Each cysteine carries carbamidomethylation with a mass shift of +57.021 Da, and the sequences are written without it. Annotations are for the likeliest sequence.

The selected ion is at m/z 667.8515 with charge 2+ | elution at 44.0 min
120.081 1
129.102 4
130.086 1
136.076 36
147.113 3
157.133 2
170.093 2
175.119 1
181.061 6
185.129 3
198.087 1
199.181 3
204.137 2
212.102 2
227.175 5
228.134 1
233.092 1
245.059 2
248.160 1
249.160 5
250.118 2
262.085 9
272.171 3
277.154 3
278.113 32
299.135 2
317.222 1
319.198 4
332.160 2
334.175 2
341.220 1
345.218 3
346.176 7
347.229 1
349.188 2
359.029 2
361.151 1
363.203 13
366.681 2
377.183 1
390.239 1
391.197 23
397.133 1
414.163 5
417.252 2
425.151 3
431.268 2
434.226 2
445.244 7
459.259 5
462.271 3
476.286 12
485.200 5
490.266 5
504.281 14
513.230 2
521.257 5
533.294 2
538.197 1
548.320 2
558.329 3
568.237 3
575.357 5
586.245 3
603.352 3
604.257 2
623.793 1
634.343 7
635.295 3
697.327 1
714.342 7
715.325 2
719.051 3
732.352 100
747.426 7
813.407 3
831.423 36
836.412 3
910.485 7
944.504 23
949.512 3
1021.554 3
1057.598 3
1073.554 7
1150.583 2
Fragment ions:
y(1) +K	147.11
y(2) +T	248.16
y(3) +A	319.20
y(4) +D	434.23
y(5) +S	521.26
y(6) +N	635.30
y(7) +P	732.35
y(7)^2	366.68
y(8) +V	831.42
y(9) +L	944.50
y(10) +L	1057.60
b(3) +GGY	278.11
b(4) +L	391.20
b(5) +L	504.28
b(6) +V	603.35
y(1)-H2O	129.10
y(1)-NH3	130.09
y(7)-H2O	714.34
y(7)-NH3	715.33
y(8)-H2O	813.41
a(3)	250.12
a(4)	363.20
a(5)	476.29
a(6)	575.36
internal LL-CO	199.18
internal PN	212.10
internal LL	227.18
internal YL-CO	249.16
internal YL	277.15
internal PNS	299.14
internal GYL	334.18
internal YLL	390.24
internal PNSD	414.16
internal PNSDA	485.20
internal PNSDAT	586.25
imm Y	136.08
Match: GGYLLVPNSDATK
Conf.: firm
Theoretical neutral mass: 1333.6878 Da; Bonds covered: 10 of 12; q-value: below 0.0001; Neutral mass: 1333.688 Da; Order not fixed by the main ion series: G1-Y3
Probable co-eluting peptide: NM[+15.9949]YYITGESIK (2+), giving b(2) 262.09, y(3) 347.23, b(3) 425.15, y(5) 533.29, y(6) 634.34, y(7) 747.43, y(8) 910.49, y(9) 1073.55

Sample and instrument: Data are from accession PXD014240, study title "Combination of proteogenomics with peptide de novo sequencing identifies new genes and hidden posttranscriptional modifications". In terms of species, the sample is from Sordaria macrospora. Recorded for this sample: strain: R19027 (wild type); genotype: wild type; genome: PRJNA391581; material: mycelium; time: 7 days; medium: BMM liquid medium; method: trypsin digestion, pH 8. The proteins were cleaved with trypsin.